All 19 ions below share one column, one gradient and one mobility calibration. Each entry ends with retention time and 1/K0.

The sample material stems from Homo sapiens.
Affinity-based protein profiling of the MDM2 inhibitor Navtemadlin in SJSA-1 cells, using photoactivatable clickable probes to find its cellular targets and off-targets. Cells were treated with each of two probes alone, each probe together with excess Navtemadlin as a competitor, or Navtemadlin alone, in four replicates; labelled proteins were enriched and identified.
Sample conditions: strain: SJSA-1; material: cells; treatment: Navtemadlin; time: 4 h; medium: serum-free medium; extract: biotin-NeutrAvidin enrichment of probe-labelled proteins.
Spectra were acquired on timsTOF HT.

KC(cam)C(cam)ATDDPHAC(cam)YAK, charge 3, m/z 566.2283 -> 1/K0 0.888, RT 3.0 min
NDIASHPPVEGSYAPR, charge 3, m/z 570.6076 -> 1/K0 0.883, RT 7.2 min
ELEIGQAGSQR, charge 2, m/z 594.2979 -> 1/K0 0.925, RT 6.6 min
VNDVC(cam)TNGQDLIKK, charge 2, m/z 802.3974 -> 1/K0 1.090, RT 6.9 min
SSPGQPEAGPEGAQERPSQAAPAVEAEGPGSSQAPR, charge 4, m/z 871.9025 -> 1/K0 1.124, RT 7.3 min
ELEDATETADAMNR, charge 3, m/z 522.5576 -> 1/K0 0.883, RT 7.6 min
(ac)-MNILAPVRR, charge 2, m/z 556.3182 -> 1/K0 0.928, RT 14.7 min
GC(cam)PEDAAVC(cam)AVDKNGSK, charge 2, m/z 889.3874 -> 1/K0 1.181, RT 6.2 min
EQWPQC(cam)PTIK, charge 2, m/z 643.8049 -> 1/K0 0.994, RT 9.1 min
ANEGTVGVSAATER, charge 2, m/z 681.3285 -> 1/K0 0.982, RT 5.3 min
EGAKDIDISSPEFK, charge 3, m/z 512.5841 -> 1/K0 0.872, RT 9.4 min
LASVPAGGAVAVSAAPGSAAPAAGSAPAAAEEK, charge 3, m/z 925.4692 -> 1/K0 1.119, RT 10.8 min
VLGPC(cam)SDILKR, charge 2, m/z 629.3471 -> 1/K0 1.016, RT 8.4 min
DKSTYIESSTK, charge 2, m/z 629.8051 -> 1/K0 0.935, RT 3.8 min
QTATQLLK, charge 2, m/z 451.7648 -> 1/K0 0.863, RT 7.0 min
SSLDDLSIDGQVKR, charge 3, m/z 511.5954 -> 1/K0 0.868, RT 9.6 min
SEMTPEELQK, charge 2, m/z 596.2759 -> 1/K0 0.925, RT 6.6 min
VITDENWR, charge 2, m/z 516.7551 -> 1/K0 0.889, RT 7.8 min
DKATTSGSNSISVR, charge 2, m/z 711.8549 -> 1/K0 0.984, RT 4.1 min